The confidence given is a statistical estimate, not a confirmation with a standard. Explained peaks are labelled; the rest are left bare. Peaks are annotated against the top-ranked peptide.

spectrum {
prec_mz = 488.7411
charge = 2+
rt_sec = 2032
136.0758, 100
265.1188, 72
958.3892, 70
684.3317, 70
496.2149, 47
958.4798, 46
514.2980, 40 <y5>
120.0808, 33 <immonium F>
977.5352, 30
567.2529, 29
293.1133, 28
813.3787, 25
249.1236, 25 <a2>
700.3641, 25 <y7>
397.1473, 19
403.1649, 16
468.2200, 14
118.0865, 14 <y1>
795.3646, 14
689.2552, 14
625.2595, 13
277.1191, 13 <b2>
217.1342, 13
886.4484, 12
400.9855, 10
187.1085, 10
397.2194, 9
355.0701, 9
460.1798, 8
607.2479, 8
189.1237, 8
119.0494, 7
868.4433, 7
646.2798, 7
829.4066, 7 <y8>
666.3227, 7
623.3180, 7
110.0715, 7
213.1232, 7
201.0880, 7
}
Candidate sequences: {"FEGEPGNKV": "near certain"}
PTMs: none
Calculated mass: 975.4662 Da
Mass error: +1.5 ppm
Intensity explained: 17%
Bond coverage: 4 of 8
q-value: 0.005
Protein: Peroxiredoxin-5, mitochondrial (PRDX5, P30044)
Neutral mass: 975.468 Da

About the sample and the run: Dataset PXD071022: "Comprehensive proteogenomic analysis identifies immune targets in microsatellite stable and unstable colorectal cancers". Species: Homo sapiens. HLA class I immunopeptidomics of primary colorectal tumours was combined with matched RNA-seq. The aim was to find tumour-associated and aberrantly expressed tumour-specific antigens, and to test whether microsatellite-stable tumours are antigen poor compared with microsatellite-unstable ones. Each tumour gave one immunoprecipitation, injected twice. Conditions of this sample: material: primary tumor tissue (large intestine); clinical group: mucinous adenocarcinoma; extract: HLA class I peptides (W6/32 immunoprecipitation). Was there a digestion step? No, the peptides were measured without protease treatment. Data acquired on Orbitrap Ascend.